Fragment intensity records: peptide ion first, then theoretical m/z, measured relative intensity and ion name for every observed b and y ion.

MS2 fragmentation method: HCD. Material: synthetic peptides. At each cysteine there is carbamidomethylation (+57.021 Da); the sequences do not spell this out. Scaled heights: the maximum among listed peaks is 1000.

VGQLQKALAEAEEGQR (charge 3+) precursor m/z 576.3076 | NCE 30
mz[157.097] = 100 (b(2)+) / mz[175.119] = 150 (y(1)+) / mz[285.156] = 380 (b(3)+) / mz[303.178] = 30 (y(2)+) / mz[345.164] = 30 (y(6)++) / mz[360.199] = 550 (y(3)+) / mz[363.219] = 100 (b(7)++) / mz[398.240] = 80 (b(4)+) / mz[419.761] = 20 (b(8)++) / mz[455.279] = 30 (b(9)++) /
mz[489.242] = 770 (y(4)+) / mz[519.801] = 90 (b(10)++) / mz[526.298] = 120 (b(5)+) / mz[555.319] = 30 (b(11)++) / mz[601.312] = 140 (y(11)++) / mz[618.284] = 790 (y(5)+) / mz[665.341] = 90 (y(12)++) / mz[689.321] = 1000 (y(6)+) / mz[721.884] = 180 (y(13)++) / mz[725.430] = 320 (b(7)+) /
mz[776.902] = 20 (b(15)++) / mz[785.913] = 50 (y(14)++) / mz[814.424] = 600 (y(15)++) / mz[818.364] = 650 (y(7)+) / mz[838.515] = 180 (b(8)+) / mz[889.401] = 680 (y(8)+) / mz[909.552] = 200 (b(9)+) / mz[1002.485] = 240 (y(9)+) / mz[1038.594] = 70 (b(10)+) / mz[1073.522] = 210 (y(10)+) /
mz[1109.631] = 20 (b(11)+) / mz[1201.617] = 80 (y(11)+)

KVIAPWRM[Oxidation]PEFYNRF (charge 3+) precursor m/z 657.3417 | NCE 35
mz[166.086] = 650 (y(1)+) / mz[228.171] = 400 (b(2)+) / mz[322.187] = 50 (y(2)+) / mz[341.255] = 200 (b(3)+) / mz[412.292] = 200 (b(4)+) / mz[436.230] = 50 (y(3)+) / mz[599.294] = 150 (y(4)+) / mz[731.340] = 100 (y(10)++) / mz[746.362] = 350 (y(5)+) / mz[779.867] = 600 (y(11)++) /
mz[815.385] = 450 (y(12)++) / mz[871.927] = 1000 (y(13)++) / mz[921.461] = 300 (y(14)++) / mz[972.457] = 250 (y(7)+)

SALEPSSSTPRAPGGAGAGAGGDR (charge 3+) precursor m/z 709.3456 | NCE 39
mz[159.076] = 300 (b(2)+) / mz[175.119] = 370 (y(1)+) / mz[272.160] = 300 (b(3)+) / mz[347.167] = 10 (y(3)+) / mz[401.203] = 40 (b(4)+) / mz[404.189] = 60 (y(4)+) / mz[471.723] = 20 (y(12)++) / mz[475.226] = 30 (y(5)+) / mz[532.247] = 90 (y(6)+) / mz[585.288] = 10 (b(6)+) /
mz[603.284] = 30 (y(7)+) / mz[633.819] = 200 (y(15)++) / mz[660.306] = 60 (y(8)+) / mz[684.342] = 60 (y(16)++) / mz[727.858] = 100 (y(17)++) / mz[731.343] = 30 (y(9)+) / mz[762.376] = 20 (b(17)++) / mz[771.374] = 180 (y(18)++) / mz[788.365] = 30 (y(10)+) / mz[814.890] = 280 (y(19)++) /
mz[845.386] = 70 (y(11)+) / mz[863.417] = 1000 (y(20)++) / mz[918.945] = 50 (b(22)++) / mz[927.938] = 80 (y(21)++) / mz[942.439] = 270 (y(12)+) / mz[984.480] = 30 (y(22)++) / mz[1013.476] = 120 (y(13)+)

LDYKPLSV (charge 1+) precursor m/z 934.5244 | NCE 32
mz[205.118] = 110 (y(2)+) / mz[229.118] = 310 (b(2)+) / mz[318.202] = 70 (y(3)+) / mz[392.182] = 300 (b(3)+) / mz[415.255] = 1000 (y(4)+) / mz[520.277] = 100 (b(4)+) / mz[543.350] = 230 (y(5)+) / mz[617.329] = 250 (b(5)+) / mz[706.413] = 200 (y(6)+) / mz[730.413] = 150 (b(6)+) /
mz[817.445] = 90 (b(7)+) / mz[821.440] = 20 (y(7)+)